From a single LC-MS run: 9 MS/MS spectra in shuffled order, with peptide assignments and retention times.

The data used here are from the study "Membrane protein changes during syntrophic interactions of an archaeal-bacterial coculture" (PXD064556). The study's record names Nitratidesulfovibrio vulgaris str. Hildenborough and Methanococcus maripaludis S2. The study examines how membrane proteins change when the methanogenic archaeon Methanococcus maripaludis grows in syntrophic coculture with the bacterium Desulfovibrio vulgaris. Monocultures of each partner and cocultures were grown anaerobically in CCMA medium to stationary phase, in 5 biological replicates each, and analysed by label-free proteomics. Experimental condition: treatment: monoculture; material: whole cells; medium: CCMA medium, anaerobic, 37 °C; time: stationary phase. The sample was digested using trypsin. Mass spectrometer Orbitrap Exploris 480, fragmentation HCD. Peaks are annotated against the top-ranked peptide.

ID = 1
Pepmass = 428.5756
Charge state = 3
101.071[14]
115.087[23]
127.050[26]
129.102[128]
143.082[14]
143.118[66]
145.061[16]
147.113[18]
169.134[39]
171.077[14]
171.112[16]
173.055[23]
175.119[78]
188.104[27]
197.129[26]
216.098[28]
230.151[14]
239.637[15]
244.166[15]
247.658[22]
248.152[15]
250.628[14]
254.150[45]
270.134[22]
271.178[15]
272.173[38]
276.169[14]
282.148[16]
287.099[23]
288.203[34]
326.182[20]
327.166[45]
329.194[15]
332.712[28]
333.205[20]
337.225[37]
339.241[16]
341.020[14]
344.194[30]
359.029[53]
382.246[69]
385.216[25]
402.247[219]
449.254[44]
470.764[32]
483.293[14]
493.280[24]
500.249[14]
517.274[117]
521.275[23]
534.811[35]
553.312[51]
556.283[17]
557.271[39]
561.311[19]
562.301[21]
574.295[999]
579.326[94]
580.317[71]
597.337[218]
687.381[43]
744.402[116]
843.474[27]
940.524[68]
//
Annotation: y_1 +R at 175.119, y_2 +L at 288.203, y_3 +N at 402.247, y_4 +D at 517.274, y_5 +G at 574.295, y_6 +I at 687.381, y_7 +G at 744.402, y_8 +V at 843.474, y_9 +P at 940.524, y_9^2 at 470.764, y_10^2 +K at 534.811, b_2 +NT at 216.098, b_3 +K at 344.194, b_6 +PVG at 597.337, y_2-NH3 at 271.178, y_4-NH3 at 500.249, y_4-NH3^2 at 250.628, y_5-H2O at 556.283, y_5-NH3 at 557.271, b_3-H2O at 326.182, b_3-NH3 at 327.166, b_6-H2O at 579.326, a_2 at 188.104, internal GI-CO at 143.118, internal GD-CO at 145.061, internal PV-CO at 169.134, internal GI at 171.112, internal GD at 173.055, internal PV at 197.129, internal TK at 230.151, internal PVG at 254.150, internal GDN at 287.099, internal KPVG at 382.246
Putative peptide: NTKPVGIGDNLR (confidence 99%)
tR = 13.9 min

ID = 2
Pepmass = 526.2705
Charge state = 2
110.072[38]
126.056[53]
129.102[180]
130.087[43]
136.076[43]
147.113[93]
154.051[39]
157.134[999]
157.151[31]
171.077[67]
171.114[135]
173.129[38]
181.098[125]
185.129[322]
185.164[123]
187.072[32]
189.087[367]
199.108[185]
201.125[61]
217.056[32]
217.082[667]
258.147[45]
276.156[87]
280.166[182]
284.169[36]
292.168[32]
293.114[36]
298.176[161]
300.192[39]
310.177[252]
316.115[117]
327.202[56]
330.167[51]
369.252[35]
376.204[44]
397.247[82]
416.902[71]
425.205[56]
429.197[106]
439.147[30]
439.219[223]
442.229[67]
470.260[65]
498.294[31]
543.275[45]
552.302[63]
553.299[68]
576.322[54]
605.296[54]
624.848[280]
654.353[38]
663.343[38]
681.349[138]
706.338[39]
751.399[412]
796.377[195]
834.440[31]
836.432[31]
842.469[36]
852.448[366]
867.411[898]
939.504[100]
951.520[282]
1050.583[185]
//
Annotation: y_1 +K at 147.113, y_2 +E at 276.156, y_3 +Y at 439.219, y_4 +I at 552.302, y_5 +E at 681.349, y_6 +D at 796.377, y_7 +A at 867.411, b_2 +AI at 185.129, y_1-H2O at 129.102, y_1-NH3 at 130.087, y_2-H2O at 258.147, y_7-H2O^2 at 425.205, a_2 at 157.134, internal ADE at 316.115, internal IADE at 429.197, imm(Y) at 136.076
Putative peptide: AIADEIYEK (confidence 99%)
Probable co-eluting peptide: SEIPTVVTPTKDYK, 3+, precursor 526.62. Ions: b_2 at 217.082, y_2 at 310.177, b_3 at 330.167, y_4 at 553.299, y_6 at 751.399, y_7 at 852.448, y_8 at 951.520, y_9 at 1050.583
tR = 19.8 min

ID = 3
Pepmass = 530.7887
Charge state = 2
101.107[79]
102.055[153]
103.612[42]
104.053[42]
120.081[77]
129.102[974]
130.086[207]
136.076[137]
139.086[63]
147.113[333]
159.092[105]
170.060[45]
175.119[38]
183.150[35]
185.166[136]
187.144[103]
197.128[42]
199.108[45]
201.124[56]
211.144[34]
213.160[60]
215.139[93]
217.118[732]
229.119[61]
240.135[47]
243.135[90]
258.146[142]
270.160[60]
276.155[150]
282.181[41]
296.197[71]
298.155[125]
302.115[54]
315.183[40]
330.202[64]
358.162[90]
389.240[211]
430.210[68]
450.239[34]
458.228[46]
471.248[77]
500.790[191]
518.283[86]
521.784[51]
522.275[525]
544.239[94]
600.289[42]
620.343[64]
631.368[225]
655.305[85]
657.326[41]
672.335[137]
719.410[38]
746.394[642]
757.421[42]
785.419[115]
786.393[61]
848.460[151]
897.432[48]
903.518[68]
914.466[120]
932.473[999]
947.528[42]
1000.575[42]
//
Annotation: y_1 +K at 147.113, y_2 +E at 276.155, y_3 +L at 389.240, y_4 +E at 518.283, y_5 +L at 631.368, y_6 +D at 746.394, y_7 +W at 932.473, b_2 +KW at 315.183, b_3 +D at 430.210, b_5 +LE at 672.335, b_6 +L at 785.419, b_7 +E at 914.466, y_1-H2O at 129.102, y_1-NH3 at 130.086, y_2-H2O at 258.146, y_7-NH3^2 at 458.228, b_2-NH3 at 298.155, b_5-NH3 at 655.305, b_7-NH3 at 897.432, a_1 at 101.107, a_6 at 757.421, parent-H2O^2 at 521.784, parent-NH3^2 at 522.275, internal DL-CO at 201.124, internal LE-CO at 215.139, internal DL at 229.119, internal LE at 243.135, internal WD at 302.115, internal DLE at 358.162, internal DLEL at 471.248, internal WDLE at 544.239, imm(E) at 102.055, imm(W) at 159.092
Putative peptide: KWDLELEK (confidence 99%)
Probable co-eluting peptide: IVEVGIMATK, 2+, precursor 530.81. Ions: b_2 at 213.160, y_4 at 450.239, y_6 at 620.343, y_7 at 719.410, y_8 at 848.460, y_9 at 947.528
tR = 24.6 min

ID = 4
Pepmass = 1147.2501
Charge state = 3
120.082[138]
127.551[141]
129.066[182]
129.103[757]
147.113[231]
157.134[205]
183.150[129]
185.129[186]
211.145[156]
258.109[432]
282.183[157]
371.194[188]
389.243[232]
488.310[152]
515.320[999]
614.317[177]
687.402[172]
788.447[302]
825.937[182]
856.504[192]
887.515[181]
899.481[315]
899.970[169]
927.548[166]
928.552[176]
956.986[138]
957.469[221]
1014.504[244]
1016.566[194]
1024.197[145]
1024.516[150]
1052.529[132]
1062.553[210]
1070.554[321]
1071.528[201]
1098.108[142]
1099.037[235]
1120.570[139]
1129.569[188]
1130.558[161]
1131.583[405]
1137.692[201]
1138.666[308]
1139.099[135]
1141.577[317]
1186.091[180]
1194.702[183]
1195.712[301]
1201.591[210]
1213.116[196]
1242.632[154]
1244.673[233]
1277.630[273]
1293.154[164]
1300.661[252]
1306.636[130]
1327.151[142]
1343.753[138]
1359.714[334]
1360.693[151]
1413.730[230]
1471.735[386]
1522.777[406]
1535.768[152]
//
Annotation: y_1 +K at 147.113, y_3 +LE at 389.243, y_4 +V at 488.310, y_6 +AQ at 687.402, y_7 +T at 788.447, y_8 +V at 887.515, y_9 +E at 1016.566, b_2 +GA at 129.066, b_3 +E at 258.109, b_4 +L at 371.194, b_6 +KD at 614.317, b_9 +NQT at 957.469, b_10 +I at 1070.554, b_11 +M at 1201.591, b_12 +V at 1300.661, b_19^2 at 1099.037, y_1-H2O at 129.103, b_10-H2O at 1052.529, parent-NH3^3 at 1141.577, imm(F) at 120.082
Putative peptide: GAELKDNQTIMVIDDFKYDINEVTAQVLEK (confidence 99%)
tR = 54.5 min

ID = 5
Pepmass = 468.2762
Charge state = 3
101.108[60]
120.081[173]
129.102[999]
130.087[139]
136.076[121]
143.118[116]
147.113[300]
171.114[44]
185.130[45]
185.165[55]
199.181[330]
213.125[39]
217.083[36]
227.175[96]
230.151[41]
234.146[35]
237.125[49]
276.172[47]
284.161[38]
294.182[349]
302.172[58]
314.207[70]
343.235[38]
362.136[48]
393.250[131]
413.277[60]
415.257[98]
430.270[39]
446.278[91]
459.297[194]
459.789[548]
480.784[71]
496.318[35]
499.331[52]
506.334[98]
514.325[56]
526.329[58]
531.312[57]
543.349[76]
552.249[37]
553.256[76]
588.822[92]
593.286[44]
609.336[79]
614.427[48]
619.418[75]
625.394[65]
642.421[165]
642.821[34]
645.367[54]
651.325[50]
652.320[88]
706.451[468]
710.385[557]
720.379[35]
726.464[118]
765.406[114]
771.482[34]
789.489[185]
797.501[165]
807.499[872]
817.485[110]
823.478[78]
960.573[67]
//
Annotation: y_1 +K at 147.113, y_3 +PV at 343.235, y_4 +R at 499.331, y_6 +NI at 726.464, y_7 +A at 797.501, y_8 +Y at 960.573, y_8^2 at 480.784, y_9^2 +T at 531.312, y_10^2 +D at 588.822, y_11^2 +L at 645.367, b_2 +IL at 227.175, y_1-H2O at 129.102, y_1-NH3 at 130.087, a_2 at 199.181, a_3 at 314.207, imm(K) at 101.108, imm(Y) at 136.076
Putative peptide: ILDTYANIRPVK (confidence 99%)
Probable co-eluting peptide: KTSLLVFK, 2+, precursor 468.30. Ions: b_2 at 230.151, y_2 at 294.182, y_3 at 393.250, b_4 at 430.270, y_4 at 506.334, b_5 at 543.349, y_5 at 619.418, b_6 at 642.421, y_6 at 706.451, b_7 at 789.489, y_7 at 807.499
tR = 22.3 min

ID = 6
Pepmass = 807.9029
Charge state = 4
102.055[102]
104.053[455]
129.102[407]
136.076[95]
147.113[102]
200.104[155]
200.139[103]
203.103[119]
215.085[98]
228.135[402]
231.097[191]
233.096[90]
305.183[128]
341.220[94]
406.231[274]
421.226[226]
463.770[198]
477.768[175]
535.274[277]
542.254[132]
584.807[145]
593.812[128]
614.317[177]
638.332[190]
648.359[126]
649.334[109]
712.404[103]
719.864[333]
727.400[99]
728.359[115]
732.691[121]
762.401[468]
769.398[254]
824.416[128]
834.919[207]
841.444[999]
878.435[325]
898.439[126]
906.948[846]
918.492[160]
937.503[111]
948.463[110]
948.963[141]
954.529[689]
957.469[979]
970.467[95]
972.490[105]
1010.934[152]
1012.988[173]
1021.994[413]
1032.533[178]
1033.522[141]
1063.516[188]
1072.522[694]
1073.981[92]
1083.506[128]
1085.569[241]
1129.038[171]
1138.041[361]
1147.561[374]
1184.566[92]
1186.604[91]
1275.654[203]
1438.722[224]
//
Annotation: y_1 +K at 147.113, y_3 +SA at 305.183, y_4 +T at 406.231, y_5 +E at 535.274, y_6 +I at 648.359, y_7 +N at 762.401, y_9 +GV at 918.492, y_10 +N at 1032.533, y_11 +D at 1147.561, y_12 +K at 1275.654, y_12^2 at 638.332, y_13 +Y at 1438.722, y_13^2 at 719.864, y_14^2 +V at 769.398, y_15^2 +M at 834.919, y_16^2 +S at 878.435, y_17^2 +G at 906.948, y_18^2 +T at 957.469, y_19^2 +E at 1021.994, y_20^2 +T at 1072.522, y_21^2 +M at 1138.041, b_2 +IN at 228.135, b_3 +L at 341.220, b_6 +KDQ at 712.404, b_7 +E at 841.444, b_7^2 at 421.226, b_8 +I at 954.529, b_8^2 at 477.768, b_9 +M at 1085.569, b_10^2 +T at 593.812, b_21^2 at 1184.566, y_1-H2O at 129.102, y_17-NH3^2 at 898.439, y_18-H2O^2 at 948.463, y_18-NH3^2 at 948.963, y_19-H2O^2 at 1012.988, y_20-H2O^2 at 1063.516, y_21-H2O^2 at 1129.038, b_7-NH3 at 824.416, b_8-NH3 at 937.503, b_10-H2O^2 at 584.807, b_11-H2O^2 at 649.334, b_13-H2O^2 at 728.359, a_2 at 200.139, internal TE-CO at 203.103, internal MT-H2O at 215.085, internal TE at 231.097, internal MT at 233.096, imm(E) at 102.055, imm(M) at 104.053, imm(Y) at 136.076
Putative peptide: INLKDQEIMTETGSMVYKDNGVNIETSAK (confidence 99%)
tR = 28.7 min

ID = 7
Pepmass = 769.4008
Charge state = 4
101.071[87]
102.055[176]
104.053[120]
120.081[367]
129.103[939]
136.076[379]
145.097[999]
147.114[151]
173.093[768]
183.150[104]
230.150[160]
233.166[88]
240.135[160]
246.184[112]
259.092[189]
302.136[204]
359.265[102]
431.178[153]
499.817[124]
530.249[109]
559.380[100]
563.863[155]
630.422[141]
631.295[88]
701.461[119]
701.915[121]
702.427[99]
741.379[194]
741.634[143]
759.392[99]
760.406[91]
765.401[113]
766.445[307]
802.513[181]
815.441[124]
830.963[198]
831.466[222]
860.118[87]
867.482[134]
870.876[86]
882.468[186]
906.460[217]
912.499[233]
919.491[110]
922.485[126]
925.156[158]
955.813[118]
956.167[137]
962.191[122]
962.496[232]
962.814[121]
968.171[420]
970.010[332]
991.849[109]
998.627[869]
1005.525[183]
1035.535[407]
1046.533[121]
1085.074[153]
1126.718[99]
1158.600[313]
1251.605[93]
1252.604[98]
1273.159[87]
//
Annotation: y_1 +K at 147.114, y_2 +V at 246.184, y_3 +L at 359.265, y_5 +TV at 559.380, y_6 +A at 630.422, y_7 +A at 701.461, y_8 +T at 802.513, y_10 +PV at 998.627, y_10^2 at 499.817, y_11 +K at 1126.718, y_11^2 at 563.863, y_13^2 +FE at 701.915, y_14^2 +E at 766.445, y_15^2 +E at 830.963, y_16^2 +Y at 912.499, y_17^2 +D at 970.010, y_18^2 +M at 1035.535, y_19^2 +V at 1085.074, y_20^2 +F at 1158.600, y_21^3 +K at 815.441, y_22^2 +T at 1273.159, y_24^3 +EV at 925.156, y_25^3 +E at 968.171, y_26^3 +A at 991.849, b_2 +TA at 173.093, b_3 +E at 302.136, b_4 +E at 431.178, b_5 +V at 530.249, b_6 +T at 631.295, b_7 +K at 759.392, b_8 +F at 906.460, b_9 +V at 1005.525, b_11 +MD at 1251.605, y_1-H2O at 129.103, b_7-H2O at 741.379, a_2 at 145.097, internal TK at 230.150, internal EE at 259.092, imm(E) at 102.055, imm(M) at 104.053, imm(F) at 120.081, imm(Y) at 136.076, y_15^2+i at 831.466, b_11+i at 1252.604
Putative peptide: TAEEVTKFVMDYEEFEKPVTAATVLVK (confidence 99%)
tR = 40.9 min

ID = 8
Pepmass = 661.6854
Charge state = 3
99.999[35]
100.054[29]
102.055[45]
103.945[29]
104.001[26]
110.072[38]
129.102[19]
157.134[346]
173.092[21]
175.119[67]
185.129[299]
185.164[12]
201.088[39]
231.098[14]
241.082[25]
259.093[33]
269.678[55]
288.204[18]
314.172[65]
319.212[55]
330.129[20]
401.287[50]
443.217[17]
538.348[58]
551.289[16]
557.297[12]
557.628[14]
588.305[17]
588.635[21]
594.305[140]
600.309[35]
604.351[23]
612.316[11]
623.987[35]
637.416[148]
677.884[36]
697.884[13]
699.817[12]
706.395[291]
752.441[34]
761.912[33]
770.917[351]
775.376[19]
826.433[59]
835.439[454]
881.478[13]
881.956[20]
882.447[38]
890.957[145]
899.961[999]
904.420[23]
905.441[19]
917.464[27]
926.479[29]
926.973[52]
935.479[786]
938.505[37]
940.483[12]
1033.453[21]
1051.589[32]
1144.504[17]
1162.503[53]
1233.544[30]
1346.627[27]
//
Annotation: y_1 +R at 175.119, y_2 +L at 288.204, y_3 +L at 401.287, y_4 +H at 538.348, y_4^2 at 269.678, y_5 +V at 637.416, y_5^2 at 319.212, y_6 +D at 752.441, y_7 +E at 881.478, y_8 +G at 938.505, y_9 +L at 1051.589, y_10^2 +R at 604.351, y_11^2 +F at 677.884, y_12^2 +G at 706.395, y_13^2 +E at 770.917, y_14^2 +E at 835.439, y_14^3 at 557.297, y_15^2 +E at 899.961, y_15^3 at 600.309, y_16^2 +A at 935.479, y_16^3 at 623.987, b_2 +LA at 185.129, b_3 +E at 314.172, b_4 +E at 443.217, b_12 at 1346.627, y_12-NH3^2 at 697.884, y_13-H2O^2 at 761.912, y_14-H2O^2 at 826.433, y_15-H2O^2 at 890.957, y_16-H2O^2 at 926.479, y_16-NH3^2 at 926.973, a_2 at 157.134, internal AE-CO at 173.092, internal AE at 201.088, internal EE-CO at 231.098, internal EE-H2O at 241.082, internal EE at 259.093, internal AEE at 330.129, imm(E) at 102.055, imm(H) at 110.072, y_14^3+i at 557.628
Putative peptide: LAEEEGFRLGEDVHLLR (confidence 99%)
tR = 29.7 min

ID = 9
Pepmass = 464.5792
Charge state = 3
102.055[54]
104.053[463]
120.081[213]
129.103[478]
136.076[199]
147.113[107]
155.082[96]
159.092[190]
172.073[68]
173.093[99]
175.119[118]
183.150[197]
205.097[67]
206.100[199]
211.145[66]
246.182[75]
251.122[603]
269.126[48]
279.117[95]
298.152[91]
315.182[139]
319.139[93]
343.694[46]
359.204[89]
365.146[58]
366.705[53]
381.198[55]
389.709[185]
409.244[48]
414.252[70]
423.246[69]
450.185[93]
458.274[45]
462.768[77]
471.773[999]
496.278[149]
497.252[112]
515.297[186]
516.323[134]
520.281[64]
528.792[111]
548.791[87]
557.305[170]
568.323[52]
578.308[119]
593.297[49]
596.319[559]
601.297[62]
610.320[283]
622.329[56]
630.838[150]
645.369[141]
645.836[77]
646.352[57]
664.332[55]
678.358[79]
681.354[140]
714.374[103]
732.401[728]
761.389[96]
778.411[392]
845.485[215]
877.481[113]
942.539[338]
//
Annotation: y_1 +R at 175.119, y_4 +NVK at 516.323, y_5 +E at 645.369, y_6 +S at 732.401, y_6^2 at 366.705, y_7 +L at 845.485, y_7^2 at 423.246, y_8 +P at 942.539, y_8^2 at 471.773, y_9^2 +N at 528.792, y_10^2 +G at 557.305, y_11^2 +F at 630.838, b_2 +MF at 279.117, b_4 +GN at 450.185, y_8-H2O^2 at 462.768, y_9-NH3^2 at 520.281, y_10-NH3^2 at 548.791, y_11-NH3^2 at 622.329, a_2 at 251.122, internal GN at 172.073, internal PL-CO at 183.150, internal FG at 205.097, internal PL at 211.145, internal GNP at 269.126, internal FGN at 319.139, imm(E) at 102.055, imm(M) at 104.053, imm(F) at 120.081
Putative peptide: MFGNPLSENVKR (confidence 99%)
Probable co-eluting peptide: EAWKVPANSYVK, 3+, precursor 464.58. Ions: y_1 at 147.113, y_2 at 246.182, y_3 at 409.244, y_4 at 496.278, y_5 at 610.320, y_6 at 681.354, y_7 at 778.411, y_8 at 877.481
tR = 22.2 min